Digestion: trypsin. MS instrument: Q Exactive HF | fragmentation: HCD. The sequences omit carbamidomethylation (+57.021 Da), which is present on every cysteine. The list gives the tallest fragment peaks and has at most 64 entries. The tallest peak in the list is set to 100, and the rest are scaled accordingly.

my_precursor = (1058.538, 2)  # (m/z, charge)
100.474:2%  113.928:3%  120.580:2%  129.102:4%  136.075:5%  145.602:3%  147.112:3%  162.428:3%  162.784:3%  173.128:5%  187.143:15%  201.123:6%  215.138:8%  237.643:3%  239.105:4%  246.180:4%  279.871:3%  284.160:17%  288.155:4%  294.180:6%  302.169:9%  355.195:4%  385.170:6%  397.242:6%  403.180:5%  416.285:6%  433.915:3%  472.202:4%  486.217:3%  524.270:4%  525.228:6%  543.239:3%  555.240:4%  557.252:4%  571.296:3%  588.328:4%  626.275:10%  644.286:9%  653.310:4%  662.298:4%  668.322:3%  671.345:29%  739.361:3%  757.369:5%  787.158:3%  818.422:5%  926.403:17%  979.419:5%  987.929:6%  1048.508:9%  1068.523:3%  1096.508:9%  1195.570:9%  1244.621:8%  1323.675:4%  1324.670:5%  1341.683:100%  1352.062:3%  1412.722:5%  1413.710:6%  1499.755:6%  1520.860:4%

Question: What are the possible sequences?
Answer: TISLSDSAPPVTEETGDGIVK
Assignment confidence: 99%
Next best: none in contention

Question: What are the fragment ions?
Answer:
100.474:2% [?]  113.928:3% [?]  120.580:2% [?]  129.102:4% [y1-H2O]  136.075:5% [?]  145.602:3% [?]  147.112:3% [y1]  162.428:3% [?]  162.784:3% [?]  173.128:5% [IS-CO internal]  187.143:15% [a2]  201.123:6% [IS internal]  215.138:8% [b2]  237.643:3% [?]  239.105:4% [?]  246.180:4% [y2]  279.871:3% [?]  284.160:17% [b3-H2O]  288.155:4% [SLS internal]  294.180:6% [PPV internal]  302.169:9% [b3]  355.195:4% [?]  385.170:6% [?]  397.242:6% [b4-H2O]  403.180:5% [SLSD internal]  416.285:6% [y4]  433.915:3% [?]  472.202:4% [?]  486.217:3% [?]  524.270:4% [PPVTE internal]  525.228:6% [?]  543.239:3% [?]  555.240:4% [?]  557.252:4% [?]  571.296:3% [?]  588.328:4% [y6]  626.275:10% [?]  644.286:9% [?]  653.310:4% [PPVTEE internal]  662.298:4% [?]  668.322:3% [?]  671.345:29% [y13 2+]  739.361:3% [?]  757.369:5% [b8-H2O]  787.158:3% [?]  818.422:5% [y8]  926.403:17% [?]  979.419:5% [?]  987.929:6% [?]  1048.508:9% [y10]  1068.523:3% [?]  1096.508:9% [?]  1195.570:9% [?]  1244.621:8% [y12]  1323.675:4% [y13-H2O]  1324.670:5% [y13-H2O isotope]  1341.683:100% [y13]  1352.062:3% [?]  1412.722:5% [y14]  1413.710:6% [?]  1499.755:6% [y15]  1520.860:4% [?]